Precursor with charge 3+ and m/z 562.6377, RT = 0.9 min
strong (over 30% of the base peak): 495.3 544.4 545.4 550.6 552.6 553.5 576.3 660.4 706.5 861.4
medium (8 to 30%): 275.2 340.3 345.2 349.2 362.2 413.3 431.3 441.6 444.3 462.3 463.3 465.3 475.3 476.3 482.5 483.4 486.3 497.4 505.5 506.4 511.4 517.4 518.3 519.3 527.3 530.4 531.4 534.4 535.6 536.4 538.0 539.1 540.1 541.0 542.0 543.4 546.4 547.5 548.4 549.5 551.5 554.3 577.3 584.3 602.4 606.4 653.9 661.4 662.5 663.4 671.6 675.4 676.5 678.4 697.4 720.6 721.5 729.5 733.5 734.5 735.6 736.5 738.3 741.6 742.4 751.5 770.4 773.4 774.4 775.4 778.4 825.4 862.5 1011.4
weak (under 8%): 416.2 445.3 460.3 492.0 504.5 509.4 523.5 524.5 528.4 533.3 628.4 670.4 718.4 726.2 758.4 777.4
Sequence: VQGPTTLQGEVTISGAK
Estimated probability: 0.99
Monoisotopic mass: 1684.8996 Da; Mass error: -4.9 ppm; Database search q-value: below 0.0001; Observed mass: 1684.891 Da; Order taken from the database: V1-T5, G9-E10, G15-A16
Interpreted peaks:
m/z 275.2: y3
m/z 362.2: y4
m/z 413.3: b8(2+)
m/z 431.3: y9(2+)
m/z 475.3: y5
m/z 495.3: y10(2+)
m/z 506.4: b10(2+)
m/z 576.3: y6
m/z 577.3: y6 13C
m/z 584.3: b6
m/z 602.4: y12(2+)
m/z 606.4: b12(2+)
m/z 675.4: y7
m/z 676.5: y7 13C
m/z 706.5: b14(2+)
m/z 770.4: b16(2+)
m/z 825.4: b8
m/z 861.4: y9
m/z 862.5: y9 13C
m/z 1011.4: b10

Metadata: Digestion was done with trypsin. Instrument for these spectra: LTQ Orbitrap Velos. The fragment scans are low resolution (about ±0.5 m/z).